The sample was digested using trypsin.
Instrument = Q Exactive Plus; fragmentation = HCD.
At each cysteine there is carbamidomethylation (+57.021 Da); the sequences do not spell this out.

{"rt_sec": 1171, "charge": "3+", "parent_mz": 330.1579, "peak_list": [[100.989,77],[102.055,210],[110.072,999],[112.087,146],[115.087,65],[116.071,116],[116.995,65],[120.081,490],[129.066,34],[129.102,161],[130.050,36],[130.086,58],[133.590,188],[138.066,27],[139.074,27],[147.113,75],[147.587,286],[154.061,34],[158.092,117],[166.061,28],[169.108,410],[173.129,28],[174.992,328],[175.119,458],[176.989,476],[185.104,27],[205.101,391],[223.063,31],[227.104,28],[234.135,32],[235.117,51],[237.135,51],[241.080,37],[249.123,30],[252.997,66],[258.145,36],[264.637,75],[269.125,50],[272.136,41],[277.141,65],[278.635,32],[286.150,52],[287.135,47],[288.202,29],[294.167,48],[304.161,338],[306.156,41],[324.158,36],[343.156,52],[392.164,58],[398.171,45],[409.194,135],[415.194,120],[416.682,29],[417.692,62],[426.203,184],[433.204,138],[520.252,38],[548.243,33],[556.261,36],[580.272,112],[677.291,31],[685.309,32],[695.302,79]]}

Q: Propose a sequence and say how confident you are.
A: HRDFEER - confident

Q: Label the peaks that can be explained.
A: 102.055 [Imm-E] | 110.072 [Imm-H] | 112.087 [Imm-R-17] | 120.081 [Imm-F] | 139.074 [b2-17^2] | 147.587 [b2^2] | 158.092 [y1-17] | 175.119 [y1] | 205.101 [b3^2] | 272.136 [internal RD] | 277.141 [b2-17] | 278.635 [b4^2] | 286.150 [y2-18] | 287.135 [y2-17] | 294.167 [b2] | 304.161 [y2] | 324.158 [precursor-18^3] | 343.156 [b5^2] | 392.164 [b3-17] | 409.194 [b3] | 415.194 [y3-18] | 417.692 [y6-17^2] | 426.203 [y6^2] | 433.204 [y3] | 548.243 [internal RDFE] | 556.261 [b4] | 580.272 [y4] | 677.291 [y5-18] | 685.309 [b5] | 695.302 [y5]

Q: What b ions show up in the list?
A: b2, b3, b4 and b5.

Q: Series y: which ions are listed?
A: y1, y2, y3, y4, y5 and y6.